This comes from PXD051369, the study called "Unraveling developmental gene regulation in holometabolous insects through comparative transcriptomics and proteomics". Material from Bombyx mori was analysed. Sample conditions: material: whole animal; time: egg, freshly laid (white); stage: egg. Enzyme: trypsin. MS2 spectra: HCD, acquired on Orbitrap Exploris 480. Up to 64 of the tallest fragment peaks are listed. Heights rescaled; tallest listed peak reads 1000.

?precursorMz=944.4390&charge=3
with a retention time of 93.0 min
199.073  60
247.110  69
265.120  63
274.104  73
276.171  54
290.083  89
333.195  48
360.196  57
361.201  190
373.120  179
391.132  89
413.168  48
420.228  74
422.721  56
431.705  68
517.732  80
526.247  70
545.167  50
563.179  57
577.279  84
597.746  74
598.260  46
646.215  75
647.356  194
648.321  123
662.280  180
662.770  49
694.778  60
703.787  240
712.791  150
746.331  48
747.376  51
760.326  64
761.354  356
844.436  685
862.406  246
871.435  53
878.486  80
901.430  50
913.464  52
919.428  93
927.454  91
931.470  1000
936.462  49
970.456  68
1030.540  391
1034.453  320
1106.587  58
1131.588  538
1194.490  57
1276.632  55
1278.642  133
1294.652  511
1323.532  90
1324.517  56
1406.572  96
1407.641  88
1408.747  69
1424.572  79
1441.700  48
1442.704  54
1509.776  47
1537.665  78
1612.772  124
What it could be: {"K(+57.02)METDVTGDC(+57.02)ETLYTVSPVASEWR": 0.55, "KMETD(+57.02)VTGDC(+57.02)ETLYTVSPVASEWR": 0.05, "KM(+57.02)ETDVTGDC(+57.02)ETLYTVSPVASEWR": 0.05}
Measured neutral mass: 2830.295 Da
Annotated peaks (best match): 247.110 int YT-H2O, 265.120 int YT, 274.104 int TGD, 290.083 int C(+57.02)E, 361.201 y2, 373.120 int C(+57.02)ET-H2O, 391.132 int C(+57.02)ET, 422.721 y7++, 431.705 b7++, 517.732 b9++, 577.279 y4, 597.746 b10++, 648.321 y5, 662.280 b5, 703.787 b12-H2O++, 712.791 b12++, 747.376 y6, 760.326 b13-H2O++, 761.354 b6, 844.436 y7, 862.406 b7, 913.464 y8-H2O, 919.428 b8, 931.470 y8, 1030.540 y9, 1034.453 b9, 1131.588 y10, 1194.490 b10, 1276.632 y11-H2O, 1294.652 y11, 1323.532 b11, 1406.572 b12-H2O, 1424.572 b12, 1537.665 b13